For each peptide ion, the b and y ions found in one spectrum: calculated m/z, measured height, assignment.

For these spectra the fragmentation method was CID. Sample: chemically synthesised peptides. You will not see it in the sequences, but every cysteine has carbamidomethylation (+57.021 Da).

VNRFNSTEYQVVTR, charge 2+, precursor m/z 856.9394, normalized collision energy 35
pico m/z 276.167, int. 49 (y2+)
pico m/z 370.220, int. 164 (b3+)
pico m/z 375.235, int. 98 (y3+)
pico m/z 474.303, int. 131 (y4+)
pico m/z 498.261, int. 33 (y8++)
pico m/z 517.288, int. 33 (b4+)
pico m/z 556.262, int. 49 (b9++)
pico m/z 598.799, int. 33 (y10++)
pico m/z 602.362, int. 180 (y5+)
pico m/z 620.291, int. 131 (b10++)
pico m/z 631.331, int. 131 (b5+)
pico m/z 669.826, int. 98 (b11++)
pico m/z 672.333, int. 16 (y11++)
pico m/z 718.363, int. 65 (b6+)
pico m/z 719.360, int. 33 (b12++)
pico m/z 750.384, int. 295 (y12++)
pico m/z 765.425, int. 999 (y6+)
pico m/z 769.884, int. 16 (b13++)
pico m/z 807.405, int. 131 (y13++)
pico m/z 819.411, int. 98 (b7+)
pico m/z 894.468, int. 246 (y7+)
pico m/z 948.453, int. 770 (b8+)
pico m/z 995.516, int. 344 (y8+)
pico m/z 1082.548, int. 442 (y9+)
pico m/z 1111.517, int. 180 (b9+)
pico m/z 1196.591, int. 442 (y10+)
pico m/z 1239.575, int. 279 (b10+)
pico m/z 1338.644, int. 295 (b11+)
pico m/z 1343.659, int. 606 (y11+)
pico m/z 1437.712, int. 180 (b12+)
pico m/z 1538.760, int. 180 (b13+)

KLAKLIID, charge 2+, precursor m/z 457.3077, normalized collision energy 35
pico m/z 134.045, int. 40 (y1+)
pico m/z 242.186, int. 120 (b2+)
pico m/z 247.129, int. 380 (y2+)
pico m/z 301.200, int. 40 (y5++)
pico m/z 313.223, int. 180 (b3+)
pico m/z 334.247, int. 100 (b6++)
pico m/z 360.213, int. 60 (y3+)
pico m/z 390.789, int. 999 (b7++)
pico m/z 393.260, int. 20 (y7++)
pico m/z 441.318, int. 120 (b4+)
pico m/z 473.297, int. 40 (y4+)
pico m/z 554.402, int. 280 (b5+)
pico m/z 601.392, int. 100 (y5+)
pico m/z 667.487, int. 659 (b6+)
pico m/z 672.429, int. 839 (y6+)
pico m/z 780.571, int. 120 (b7+)
pico m/z 785.513, int. 999 (y7+)

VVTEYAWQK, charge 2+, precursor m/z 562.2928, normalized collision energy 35
pico m/z 199.144, int. 170 (b2+)
pico m/z 275.171, int. 20 (y2+)
pico m/z 300.192, int. 50 (b3+)
pico m/z 429.234, int. 60 (b4+)
pico m/z 461.251, int. 130 (y3+)
pico m/z 463.224, int. 280 (y7++)
pico m/z 512.759, int. 20 (y8++)
pico m/z 532.288, int. 110 (y4+)
pico m/z 592.298, int. 60 (b5+)
pico m/z 663.335, int. 80 (b6+)
pico m/z 695.351, int. 180 (y5+)
pico m/z 824.394, int. 90 (y6+)
pico m/z 849.414, int. 40 (b7+)
pico m/z 925.441, int. 999 (y7+)
pico m/z 977.473, int. 90 (b8+)
pico m/z 1024.510, int. 20 (y8+)

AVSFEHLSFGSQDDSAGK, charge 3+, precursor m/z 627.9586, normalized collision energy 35
pico m/z 360.662, int. 30 (y7++)
pico m/z 362.203, int. 10 (y4+)
pico m/z 404.178, int. 30 (y8++)
pico m/z 432.688, int. 30 (y9++)
pico m/z 436.219, int. 10 (b8++)
pico m/z 477.230, int. 30 (y5+)
pico m/z 506.223, int. 60 (y10++)
pico m/z 509.753, int. 30 (b9++)
pico m/z 538.264, int. 30 (b10++)
pico m/z 549.739, int. 30 (y11++)
pico m/z 581.780, int. 50 (b11++)
pico m/z 592.257, int. 80 (y6+)
pico m/z 606.281, int. 40 (y12++)
pico m/z 645.809, int. 30 (b12++)
pico m/z 703.323, int. 30 (b13++)
pico m/z 720.316, int. 50 (y7+)
pico m/z 739.331, int. 20 (y14++)
pico m/z 760.836, int. 20 (b14++)
pico m/z 784.399, int. 20 (b7+)
pico m/z 804.352, int. 20 (b15++)
pico m/z 807.348, int. 30 (y8+)
pico m/z 812.866, int. 60 (y15++)
pico m/z 839.871, int. 20 (b16++)
pico m/z 856.382, int. 999 (y16++)
pico m/z 864.369, int. 60 (y9+)
pico m/z 868.382, int. 20 (b17++)
pico m/z 871.431, int. 50 (b8+)
pico m/z 905.916, int. 10 (y17++)
pico m/z 1011.438, int. 20 (y10+)
pico m/z 1018.499, int. 30 (b9+)
pico m/z 1075.521, int. 20 (b10+)